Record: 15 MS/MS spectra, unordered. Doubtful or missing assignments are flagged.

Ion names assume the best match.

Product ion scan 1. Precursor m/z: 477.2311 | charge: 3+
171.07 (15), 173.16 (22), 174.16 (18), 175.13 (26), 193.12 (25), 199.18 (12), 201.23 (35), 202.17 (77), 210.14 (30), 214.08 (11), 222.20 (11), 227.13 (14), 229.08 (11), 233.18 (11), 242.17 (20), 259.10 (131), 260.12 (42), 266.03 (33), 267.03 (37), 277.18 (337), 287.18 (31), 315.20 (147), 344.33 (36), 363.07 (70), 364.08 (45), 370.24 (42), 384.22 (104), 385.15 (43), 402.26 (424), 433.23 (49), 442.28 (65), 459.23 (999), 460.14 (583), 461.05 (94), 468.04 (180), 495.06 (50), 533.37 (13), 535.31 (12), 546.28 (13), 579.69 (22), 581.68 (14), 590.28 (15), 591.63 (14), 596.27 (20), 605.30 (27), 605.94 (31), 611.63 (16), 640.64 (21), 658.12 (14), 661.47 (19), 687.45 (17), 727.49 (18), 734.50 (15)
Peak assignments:
344.33,y(5)++
605.30,y(9)++
433.23,b(3)+ +[Carbamidomethyl]-YPD
193.12,a(1)+
Top hit: [Carbamidomethyl]-YPDYFPEWKK
Confidence: 0.35
Also possible: something else - 0.65

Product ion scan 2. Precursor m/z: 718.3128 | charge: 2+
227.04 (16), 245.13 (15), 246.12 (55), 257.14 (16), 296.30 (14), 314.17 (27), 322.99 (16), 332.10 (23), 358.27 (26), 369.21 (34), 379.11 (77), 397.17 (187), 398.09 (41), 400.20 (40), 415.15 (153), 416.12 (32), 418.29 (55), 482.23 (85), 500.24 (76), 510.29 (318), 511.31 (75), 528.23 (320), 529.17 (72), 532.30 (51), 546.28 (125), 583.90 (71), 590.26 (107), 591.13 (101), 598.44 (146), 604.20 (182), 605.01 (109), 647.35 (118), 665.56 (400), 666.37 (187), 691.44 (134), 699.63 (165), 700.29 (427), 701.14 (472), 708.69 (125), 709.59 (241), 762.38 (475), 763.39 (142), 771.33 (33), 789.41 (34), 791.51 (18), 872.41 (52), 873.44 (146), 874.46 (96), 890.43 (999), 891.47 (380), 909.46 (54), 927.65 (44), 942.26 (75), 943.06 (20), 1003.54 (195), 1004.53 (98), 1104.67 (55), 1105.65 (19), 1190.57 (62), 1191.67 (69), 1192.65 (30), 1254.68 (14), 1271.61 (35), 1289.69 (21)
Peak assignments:
246.12,y(2)+ +VK
418.29,y(4)+ +GD
532.30,y(5)+ +N
647.35,y(6)+ +S[Formyl]
762.38,y(7)+ +D
890.43,y(8)+ +Q
1003.54,y(9)+ +I
1104.67,y(10)+ +T
1191.67,y(11)+ +S
245.13,b(2)+ +ED
332.10,b(3)+ +S
546.28,b(5)+ +TI
789.41,b(7)+ +QD
1190.57,b(11)+
400.20,y(4)-H2O+
872.41,y(8)-H2O+
873.44,y(8)-NH3+
227.04,b(2)-H2O+
314.17,b(3)-H2O+
415.15,b(4)-H2O+
528.23,b(5)-H2O+
771.33,b(7)-H2O+
1271.61,b(12)-H2O+
709.59,prec-H2O++
529.17,b(5)-H2O+ M+1
763.39,y(7)+ M+1
874.46,y(8)-NH3+ M+1
891.47,y(8)+ M+1
1004.53,y(9)+ M+1
1105.65,y(10)+ M+1
1192.65,y(11)+ M+1
Top hit: EDSTIQDS[Formyl]NGDVK
Confidence: 0.90

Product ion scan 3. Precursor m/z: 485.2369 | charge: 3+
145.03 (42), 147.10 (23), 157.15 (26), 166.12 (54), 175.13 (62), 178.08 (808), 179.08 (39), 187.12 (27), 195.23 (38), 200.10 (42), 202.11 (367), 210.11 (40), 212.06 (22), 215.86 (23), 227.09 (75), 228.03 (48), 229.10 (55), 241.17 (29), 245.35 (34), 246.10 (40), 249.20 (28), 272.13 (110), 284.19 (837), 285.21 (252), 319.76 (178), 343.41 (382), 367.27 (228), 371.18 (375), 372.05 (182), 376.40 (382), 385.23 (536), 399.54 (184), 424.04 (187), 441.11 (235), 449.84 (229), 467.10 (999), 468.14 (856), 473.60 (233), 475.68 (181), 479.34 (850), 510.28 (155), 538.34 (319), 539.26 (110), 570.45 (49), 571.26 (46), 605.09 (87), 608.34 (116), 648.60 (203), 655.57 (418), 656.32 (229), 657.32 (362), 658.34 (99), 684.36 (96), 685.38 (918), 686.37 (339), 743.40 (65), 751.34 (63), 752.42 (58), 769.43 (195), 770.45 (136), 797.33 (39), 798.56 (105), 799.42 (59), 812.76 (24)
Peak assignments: no assignments
Top hit: unidentified

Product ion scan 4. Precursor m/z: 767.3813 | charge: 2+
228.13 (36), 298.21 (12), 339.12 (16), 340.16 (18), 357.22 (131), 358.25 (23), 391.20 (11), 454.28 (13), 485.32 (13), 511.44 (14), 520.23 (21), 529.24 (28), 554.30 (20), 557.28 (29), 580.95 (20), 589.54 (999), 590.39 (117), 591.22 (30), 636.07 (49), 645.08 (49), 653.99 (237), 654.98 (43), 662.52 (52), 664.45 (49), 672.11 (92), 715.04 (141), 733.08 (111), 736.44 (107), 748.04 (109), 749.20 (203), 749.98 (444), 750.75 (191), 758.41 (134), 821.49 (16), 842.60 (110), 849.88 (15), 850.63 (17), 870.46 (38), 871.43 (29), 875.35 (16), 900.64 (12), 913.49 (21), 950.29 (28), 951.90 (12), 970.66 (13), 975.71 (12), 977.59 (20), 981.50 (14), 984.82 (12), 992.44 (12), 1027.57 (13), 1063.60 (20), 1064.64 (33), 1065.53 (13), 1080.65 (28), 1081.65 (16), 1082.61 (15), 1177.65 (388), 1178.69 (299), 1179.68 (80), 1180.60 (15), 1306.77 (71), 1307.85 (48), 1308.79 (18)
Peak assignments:
391.20,y(3)+ +S[Formyl]TR
554.30,y(4)+ +Y
870.46,y(7)+ +TSQ
1080.65,y(9)+ +PL
1177.65,y(10)+ +P
589.54,y(10)++
1306.77,y(11)+ +E
653.99,y(11)++
228.13,b(2)+ +NI
357.22,b(3)+ +E
664.45,b(6)+ +PPL
1063.60,y(9)-NH3+
758.41,prec-H2O++
358.25,b(3)+ M+1
1081.65,y(9)+ M+1
1178.69,y(10)+ M+1
1307.85,y(11)+ M+1
Top hit: NIEPPLTSQYS[Formyl]TR
Confidence: 0.50
Also possible: NIEPPLTSQYST[Formyl]R - 0.35

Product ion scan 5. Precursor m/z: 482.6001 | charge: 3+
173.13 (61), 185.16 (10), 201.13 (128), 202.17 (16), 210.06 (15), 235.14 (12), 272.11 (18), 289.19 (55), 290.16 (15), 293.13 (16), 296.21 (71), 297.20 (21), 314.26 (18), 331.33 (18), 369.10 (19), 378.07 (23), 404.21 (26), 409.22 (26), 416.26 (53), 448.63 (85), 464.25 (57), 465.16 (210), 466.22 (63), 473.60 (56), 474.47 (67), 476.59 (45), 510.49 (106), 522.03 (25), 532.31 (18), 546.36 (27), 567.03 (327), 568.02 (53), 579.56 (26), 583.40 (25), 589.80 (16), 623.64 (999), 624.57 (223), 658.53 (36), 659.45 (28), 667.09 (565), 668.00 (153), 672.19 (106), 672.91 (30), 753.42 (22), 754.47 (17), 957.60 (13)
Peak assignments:
289.19,y(2)+ +NR
404.21,y(3)+ +N[Deamidated]
510.49,y(8)++
567.03,y(9)++ +L
623.64,y(10)++ +L
667.09,y(11)++ +S
201.13,b(2)+ +IS
583.40,b(5)+ +LLR
522.03,b(9)++
579.56,b(10)++ +N[Deamidated]
296.21,b(3)-H2O+
409.22,b(4)-H2O+
448.63,b(8)-H2O++
173.13,a(2)+
Top hit: ISLLRPSFQN[Deamidated]NR
Confidence: 0.85
Also possible: ISLLRPSFQNN[Deamidated]R - 0.10

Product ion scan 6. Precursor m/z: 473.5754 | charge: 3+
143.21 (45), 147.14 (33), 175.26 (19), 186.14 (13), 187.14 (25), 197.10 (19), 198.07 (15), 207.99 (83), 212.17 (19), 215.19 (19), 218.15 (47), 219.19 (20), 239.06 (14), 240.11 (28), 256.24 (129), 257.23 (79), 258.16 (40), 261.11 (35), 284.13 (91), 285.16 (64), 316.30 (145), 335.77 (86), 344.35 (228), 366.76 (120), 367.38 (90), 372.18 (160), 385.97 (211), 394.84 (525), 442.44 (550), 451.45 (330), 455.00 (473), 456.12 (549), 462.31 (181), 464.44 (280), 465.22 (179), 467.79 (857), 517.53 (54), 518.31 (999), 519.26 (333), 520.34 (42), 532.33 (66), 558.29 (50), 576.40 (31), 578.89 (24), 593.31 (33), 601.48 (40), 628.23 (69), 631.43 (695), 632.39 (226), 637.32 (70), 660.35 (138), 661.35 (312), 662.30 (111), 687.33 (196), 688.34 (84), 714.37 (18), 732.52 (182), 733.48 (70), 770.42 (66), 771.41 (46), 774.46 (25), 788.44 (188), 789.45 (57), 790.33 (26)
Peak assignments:
147.14,y(1)+ +K
218.15,y(2)+ +A
518.31,y(5)+ +SNV
631.43,y(6)+ +I
316.30,y(6)++
732.52,y(7)+ +T
366.76,y(7)++
558.29,b(4)+
687.33,b(5)+ +E
344.35,b(5)++
788.44,b(6)+ +T
394.84,b(6)++
451.45,b(7)++ +I
601.48,b(10)++ +SNV
240.11,b(2)-H2O+
770.42,b(6)-H2O+
442.44,b(7)-H2O++
467.79,prec-H2O+++
519.26,y(5)+ M+1
632.39,y(6)+ M+1
688.34,b(5)+ M+1
733.48,y(7)+ M+1
789.45,b(6)+ M+1
Top hit: KEE[Carbamidomethyl]NETISNVAK
Confidence: 0.50
Also possible: KEENE[Carbamidomethyl]TISNVAK - 0.05; K[Carbamidomethyl]EENETISNVAK - 0.05; [Carbamidomethyl]-KEENETISNVAK - 0.05; something else - 0.35

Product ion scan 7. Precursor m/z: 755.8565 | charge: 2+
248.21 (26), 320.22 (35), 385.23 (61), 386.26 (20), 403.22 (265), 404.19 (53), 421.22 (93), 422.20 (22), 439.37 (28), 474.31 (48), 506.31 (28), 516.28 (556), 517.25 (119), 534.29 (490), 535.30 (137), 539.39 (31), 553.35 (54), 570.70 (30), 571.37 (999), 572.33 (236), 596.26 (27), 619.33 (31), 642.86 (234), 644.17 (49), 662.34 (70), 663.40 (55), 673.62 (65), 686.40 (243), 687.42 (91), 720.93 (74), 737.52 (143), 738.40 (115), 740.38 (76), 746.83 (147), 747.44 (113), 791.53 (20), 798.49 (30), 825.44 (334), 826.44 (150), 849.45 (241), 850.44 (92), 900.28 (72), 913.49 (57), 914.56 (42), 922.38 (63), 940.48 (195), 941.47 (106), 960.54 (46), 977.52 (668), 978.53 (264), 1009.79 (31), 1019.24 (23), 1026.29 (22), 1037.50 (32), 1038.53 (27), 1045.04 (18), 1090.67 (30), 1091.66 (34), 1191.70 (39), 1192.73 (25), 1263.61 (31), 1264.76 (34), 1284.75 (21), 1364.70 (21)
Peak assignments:
248.21,y(2)+ +TK
474.31,y(4)+ +PE
571.37,y(5)+ +P
686.40,y(6)+ +D
849.45,y(7)+ +Y
977.52,y(8)+ +Q
1090.67,y(9)+ +I
1191.70,y(10)+ +T
596.26,y(10)++
320.22,b(2)+ +[Formyl]-YQ
421.22,b(3)+ +T
534.29,b(4)+ +I
662.34,b(5)+ +Q
825.44,b(6)+ +Y
940.48,b(7)+ +D
1037.50,b(8)+ +P
1263.61,b(10)+ +PE
1364.70,b(11)+ +T
553.35,y(5)-H2O+
960.54,y(8)-NH3+
403.22,b(3)-H2O+
516.28,b(4)-H2O+
922.38,b(7)-H2O+
506.31,a(4)+
746.83,prec-H2O++
422.20,b(3)+ M+1
535.30,b(4)+ M+1
572.33,y(5)+ M+1
687.42,y(6)+ M+1
826.44,b(6)+ M+1
850.44,y(7)+ M+1
941.47,b(7)+ M+1
978.53,y(8)+ M+1
1192.73,y(10)+ M+1
Top hit: [Formyl]-YQTIQYDPPETK
Confidence: 0.90

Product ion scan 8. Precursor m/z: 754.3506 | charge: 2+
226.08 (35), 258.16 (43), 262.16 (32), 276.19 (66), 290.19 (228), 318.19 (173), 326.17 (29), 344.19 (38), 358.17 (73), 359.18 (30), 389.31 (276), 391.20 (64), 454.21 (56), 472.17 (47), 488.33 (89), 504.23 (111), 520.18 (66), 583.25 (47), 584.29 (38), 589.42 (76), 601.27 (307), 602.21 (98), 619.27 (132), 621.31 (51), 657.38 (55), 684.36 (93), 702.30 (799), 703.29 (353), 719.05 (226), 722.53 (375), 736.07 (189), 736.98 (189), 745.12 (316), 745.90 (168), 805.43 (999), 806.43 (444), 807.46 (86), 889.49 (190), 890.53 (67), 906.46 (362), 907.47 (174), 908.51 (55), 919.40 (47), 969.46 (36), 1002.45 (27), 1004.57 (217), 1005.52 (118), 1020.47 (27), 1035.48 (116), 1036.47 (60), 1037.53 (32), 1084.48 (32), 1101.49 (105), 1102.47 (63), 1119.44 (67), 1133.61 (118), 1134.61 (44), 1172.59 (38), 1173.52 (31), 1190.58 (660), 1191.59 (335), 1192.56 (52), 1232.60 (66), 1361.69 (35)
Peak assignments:
276.19,y(2)+ +EK
389.31,y(3)+ +L
488.33,y(4)+ +V
589.42,y(5)+ +T
889.49,y(8)+ +EGN
1004.57,y(9)+ +D
1133.61,y(10)+ +E
1190.58,y(11)+ +G
318.19,b(2)+ +[Carbamidomethyl]-M[Oxidation]L
504.23,b(4)+ +GE
619.27,b(5)+ +D
805.43,b(7)+ +EG
919.40,b(8)+ +N
1020.47,b(9)+ +T
1119.44,b(10)+ +V
1232.60,b(11)+ +L
1361.69,b(12)+ +E
258.16,y(2)-H2O+
1172.59,y(11)-H2O+
358.17,b(3)-NH3+
601.27,b(5)-H2O+
1002.45,b(9)-H2O+
1101.49,b(10)-H2O+
290.19,a(2)+
745.12,prec-H2O++
602.21,b(5)-H2O+ M+1
806.43,b(7)+ M+1
890.53,y(8)+ M+1
1005.52,y(9)+ M+1
1134.61,y(10)+ M+1
1191.59,y(11)+ M+1
Top hit: [Carbamidomethyl]-M[Oxidation]LGEDEGNTVLEK
Confidence: 0.70
Also possible: something else - 0.30

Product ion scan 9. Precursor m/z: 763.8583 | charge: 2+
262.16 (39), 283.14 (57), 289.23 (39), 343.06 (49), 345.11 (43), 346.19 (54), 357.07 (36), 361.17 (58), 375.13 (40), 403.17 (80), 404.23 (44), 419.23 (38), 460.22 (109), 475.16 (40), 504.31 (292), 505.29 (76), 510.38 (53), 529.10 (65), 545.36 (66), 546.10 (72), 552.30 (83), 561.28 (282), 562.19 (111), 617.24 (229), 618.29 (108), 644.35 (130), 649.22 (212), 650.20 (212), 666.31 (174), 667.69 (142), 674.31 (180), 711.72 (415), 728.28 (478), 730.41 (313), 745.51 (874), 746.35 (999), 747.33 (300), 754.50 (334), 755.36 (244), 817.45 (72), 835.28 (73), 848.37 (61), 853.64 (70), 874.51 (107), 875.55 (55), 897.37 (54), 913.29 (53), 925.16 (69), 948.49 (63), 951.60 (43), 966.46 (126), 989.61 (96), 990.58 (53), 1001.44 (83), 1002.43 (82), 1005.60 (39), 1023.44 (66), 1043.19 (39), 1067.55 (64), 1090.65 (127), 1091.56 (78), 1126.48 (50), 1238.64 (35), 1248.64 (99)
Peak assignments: no assignments
Top hit: unidentified

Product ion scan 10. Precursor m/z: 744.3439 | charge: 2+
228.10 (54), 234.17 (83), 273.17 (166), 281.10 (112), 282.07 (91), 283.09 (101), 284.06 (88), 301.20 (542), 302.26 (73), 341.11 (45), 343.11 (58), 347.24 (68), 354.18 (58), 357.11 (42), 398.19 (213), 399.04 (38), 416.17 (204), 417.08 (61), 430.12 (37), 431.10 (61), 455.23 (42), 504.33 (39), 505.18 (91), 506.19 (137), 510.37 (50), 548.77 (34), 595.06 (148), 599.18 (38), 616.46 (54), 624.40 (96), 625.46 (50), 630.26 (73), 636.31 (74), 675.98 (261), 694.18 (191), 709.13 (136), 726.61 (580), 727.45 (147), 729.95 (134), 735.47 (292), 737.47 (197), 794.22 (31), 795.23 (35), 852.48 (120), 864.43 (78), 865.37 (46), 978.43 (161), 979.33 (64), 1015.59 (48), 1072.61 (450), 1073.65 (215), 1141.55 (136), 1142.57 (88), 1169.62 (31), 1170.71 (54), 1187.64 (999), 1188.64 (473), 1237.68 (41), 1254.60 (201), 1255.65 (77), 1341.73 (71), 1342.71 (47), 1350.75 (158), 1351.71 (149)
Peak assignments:
234.17,y(2)+ +SK
347.24,y(3)+ +I
510.37,y(4)+ +Y
624.40,y(5)+ +N
737.47,y(6)+ +I
852.48,y(7)+ +D
1015.59,y(8)+ +Y
1072.61,y(9)+ +G
1187.64,y(10)+ +N[Deamidated]
1350.75,y(11)+ +Y
675.98,y(11)++
301.20,b(2)+ +HY
416.17,b(3)+ +N[Deamidated]
636.31,b(5)+ +GY
864.43,b(7)+ +DI
978.43,b(8)+ +N
1141.55,b(9)+ +Y
1254.60,b(10)+ +I
1341.73,b(11)+ +S
1169.62,y(10)-H2O+
283.09,b(2)-H2O+
398.19,b(3)-H2O+
455.23,b(4)-H2O+
1237.68,b(10)-NH3+
273.17,a(2)+
735.47,prec-H2O++
417.08,b(3)+ M+1
625.46,y(5)+ M+1
865.37,b(7)+ M+1
979.33,b(8)+ M+1
1073.65,y(9)+ M+1
1142.57,b(9)+ M+1
1188.64,y(10)+ M+1
1255.65,b(10)+ M+1
1342.71,b(11)+ M+1
1351.71,y(11)+ M+1
Top hit: HYN[Deamidated]GYDINYISK
Confidence: 0.99

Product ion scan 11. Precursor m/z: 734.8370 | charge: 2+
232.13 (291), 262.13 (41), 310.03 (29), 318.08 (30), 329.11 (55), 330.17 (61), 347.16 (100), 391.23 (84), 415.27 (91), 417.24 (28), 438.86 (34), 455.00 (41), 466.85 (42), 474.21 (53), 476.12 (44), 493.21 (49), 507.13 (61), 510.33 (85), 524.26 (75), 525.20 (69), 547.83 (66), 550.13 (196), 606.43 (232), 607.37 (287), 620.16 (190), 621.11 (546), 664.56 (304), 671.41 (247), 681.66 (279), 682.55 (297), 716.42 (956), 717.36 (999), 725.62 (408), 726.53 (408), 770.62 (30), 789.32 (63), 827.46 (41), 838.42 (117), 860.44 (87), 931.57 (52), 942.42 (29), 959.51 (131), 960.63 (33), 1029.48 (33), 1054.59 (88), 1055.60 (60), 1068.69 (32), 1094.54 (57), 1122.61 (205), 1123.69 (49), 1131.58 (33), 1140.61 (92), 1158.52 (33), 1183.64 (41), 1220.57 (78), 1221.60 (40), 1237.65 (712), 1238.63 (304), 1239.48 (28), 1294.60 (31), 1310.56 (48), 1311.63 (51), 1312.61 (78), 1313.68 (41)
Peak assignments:
232.13,y(2)+ +GR
347.16,y(3)+ +N[Deamidated]
510.33,y(4)+ +Y
838.42,y(8)+
1054.59,y(10)+ +SE
1183.64,y(11)+ +E
1312.61,y(12)+ +E
415.27,b(3)+ +REE
789.32,b(7)+
860.44,b(8)+ +A
959.51,b(9)+ +V
1122.61,b(10)+ +Y
1237.65,b(11)+ +N[Deamidated]
330.17,y(3)-NH3+
493.21,y(4)-NH3+
942.42,b(9)-NH3+
1220.57,b(11)-NH3+
474.21,a(4)+
931.57,a(9)+
1094.54,a(10)+
725.62,prec-H2O++
960.63,b(9)+ M+1
1055.60,y(10)+ M+1
1123.69,b(10)+ M+1
1221.60,b(11)-NH3+ M+1
1238.63,b(11)+ M+1
1313.68,y(12)+ M+1
Top hit: REESESAAVYN[Deamidated]GR
Confidence: 0.99

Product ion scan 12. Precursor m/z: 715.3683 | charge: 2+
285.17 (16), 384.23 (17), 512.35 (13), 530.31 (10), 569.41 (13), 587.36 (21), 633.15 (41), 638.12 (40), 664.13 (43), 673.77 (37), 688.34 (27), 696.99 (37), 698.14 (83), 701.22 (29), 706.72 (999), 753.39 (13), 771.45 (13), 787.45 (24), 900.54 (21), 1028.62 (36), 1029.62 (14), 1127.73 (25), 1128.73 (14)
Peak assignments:
787.45,y(6)+
900.54,y(7)+ +I
1028.62,y(8)+ +Q
633.15,y(10)++ +HV
530.31,b(4)+
771.45,b(6)+ +IQ
285.17,b(2)-H2O+
384.23,b(3)-H2O+
512.35,b(4)-H2O+
753.39,b(6)-H2O+
706.72,prec-H2O++
1029.62,y(8)+ M+1
Top hit: [Formyl]-HHVQIQQQQQK
Confidence: 0.85
Also possible: something else - 0.15

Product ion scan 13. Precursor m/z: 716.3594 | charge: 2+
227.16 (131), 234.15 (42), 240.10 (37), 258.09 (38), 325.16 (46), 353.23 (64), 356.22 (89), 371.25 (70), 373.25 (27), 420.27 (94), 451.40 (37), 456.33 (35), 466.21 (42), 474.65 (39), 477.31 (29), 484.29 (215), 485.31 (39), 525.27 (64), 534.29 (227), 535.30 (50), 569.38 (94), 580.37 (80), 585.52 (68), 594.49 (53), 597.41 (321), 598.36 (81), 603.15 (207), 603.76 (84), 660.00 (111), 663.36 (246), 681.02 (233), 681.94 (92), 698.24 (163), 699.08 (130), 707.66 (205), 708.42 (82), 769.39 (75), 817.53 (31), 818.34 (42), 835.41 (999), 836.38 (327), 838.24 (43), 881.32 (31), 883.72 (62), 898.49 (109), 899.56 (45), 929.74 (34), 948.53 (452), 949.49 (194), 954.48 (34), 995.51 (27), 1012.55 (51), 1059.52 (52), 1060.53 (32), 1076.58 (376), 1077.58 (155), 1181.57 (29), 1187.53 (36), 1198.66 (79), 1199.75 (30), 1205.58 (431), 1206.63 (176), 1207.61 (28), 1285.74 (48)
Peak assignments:
234.15,y(2)+ +SK
420.27,y(3)+ +W
534.29,y(4)+ +N
663.36,y(5)+ +E
835.41,y(6)+ +D[Carbamidomethyl]
948.53,y(7)+ +I
1076.58,y(8)+ +Q
1205.58,y(9)+ +E
660.00,y(10)++ +L
227.16,b(2)+ +IL
356.22,b(3)+ +E
484.29,b(4)+ +Q
597.41,b(5)+ +I
769.39,b(6)+ +D[Carbamidomethyl]
898.49,b(7)+ +E
1012.55,b(8)+ +N
1198.66,b(9)+ +W
1285.74,b(10)+ +S
817.53,y(6)-H2O+
818.34,y(6)-NH3+
1059.52,y(8)-NH3+
1187.53,y(9)-H2O+
580.37,b(5)-NH3+
995.51,b(8)-NH3+
1181.57,b(9)-NH3+
456.33,a(4)+
569.38,a(5)+
707.66,prec-H2O++
485.31,b(4)+ M+1
535.30,y(4)+ M+1
598.36,b(5)+ M+1
836.38,y(6)+ M+1
899.56,b(7)+ M+1
949.49,y(7)+ M+1
1060.53,y(8)-NH3+ M+1
1077.58,y(8)+ M+1
1199.75,b(9)+ M+1
1206.63,y(9)+ M+1
Top hit: ILEQID[Carbamidomethyl]ENWSK
Confidence: 0.90

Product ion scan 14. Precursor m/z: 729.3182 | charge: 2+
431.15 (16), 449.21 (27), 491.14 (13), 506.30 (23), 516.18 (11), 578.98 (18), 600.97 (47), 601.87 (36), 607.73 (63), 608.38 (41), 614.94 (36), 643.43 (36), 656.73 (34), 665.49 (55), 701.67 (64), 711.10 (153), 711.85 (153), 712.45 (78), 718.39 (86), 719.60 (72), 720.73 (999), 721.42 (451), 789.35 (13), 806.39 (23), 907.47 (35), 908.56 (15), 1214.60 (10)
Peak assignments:
449.21,y(4)+
643.43,y(5)+ +H[Carbamidomethyl]
806.39,y(6)+ +Y
907.47,y(7)+ +T
607.73,y(10)++ +GSY
665.49,y(11)++ +D
720.73,prec-H2O++
908.56,y(7)+ M+1
Top hit: QDGSYTYH[Carbamidomethyl]STNK
Confidence: 0.70
Also possible: something else - 0.30

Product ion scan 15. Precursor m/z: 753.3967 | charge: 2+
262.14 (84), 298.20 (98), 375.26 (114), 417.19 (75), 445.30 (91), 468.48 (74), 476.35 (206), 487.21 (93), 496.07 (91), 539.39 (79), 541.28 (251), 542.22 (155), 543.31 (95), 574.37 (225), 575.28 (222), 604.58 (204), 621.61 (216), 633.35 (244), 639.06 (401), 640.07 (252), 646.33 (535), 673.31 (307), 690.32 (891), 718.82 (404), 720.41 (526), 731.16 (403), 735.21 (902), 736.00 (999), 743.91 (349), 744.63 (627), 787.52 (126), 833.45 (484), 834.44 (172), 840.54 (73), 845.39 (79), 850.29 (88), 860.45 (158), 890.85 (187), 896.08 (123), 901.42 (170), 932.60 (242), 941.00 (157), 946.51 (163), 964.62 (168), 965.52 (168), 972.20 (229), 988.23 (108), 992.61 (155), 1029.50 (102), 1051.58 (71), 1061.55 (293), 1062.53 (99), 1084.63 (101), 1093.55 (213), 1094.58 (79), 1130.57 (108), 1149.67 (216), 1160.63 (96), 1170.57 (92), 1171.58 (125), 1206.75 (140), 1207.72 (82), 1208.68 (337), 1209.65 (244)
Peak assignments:
633.35,y(5)+
720.41,y(6)+ +S
833.45,y(7)+ +L
932.60,y(8)+ +V
1061.55,y(9)+ +E
1208.68,y(10)+ +F
298.20,b(3)+ +SPI
445.30,b(4)+ +F
574.37,b(5)+ +E
673.31,b(6)+ +V
1160.63,b(10)+
845.39,a(8)+
744.63,prec-H2O++
834.44,y(7)+ M+1
1062.53,y(9)+ M+1
1209.65,y(10)+ M+1
Top hit: SPIFEVLSDD[Carbamidomethyl]AKK
Confidence: 0.55
Also possible: SPIFEVLSD[Carbamidomethyl]DAKK - 0.20; something else - 0.25

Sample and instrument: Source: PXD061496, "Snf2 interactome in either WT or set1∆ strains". Sample source (organism): Saccharomyces cerevisiae. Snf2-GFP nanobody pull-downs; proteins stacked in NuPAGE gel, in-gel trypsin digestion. The digesting enzyme was trypsin. What were the spectra measured on? Orbitrap Fusion. Fragment m/z values are accurate only to about 0.5.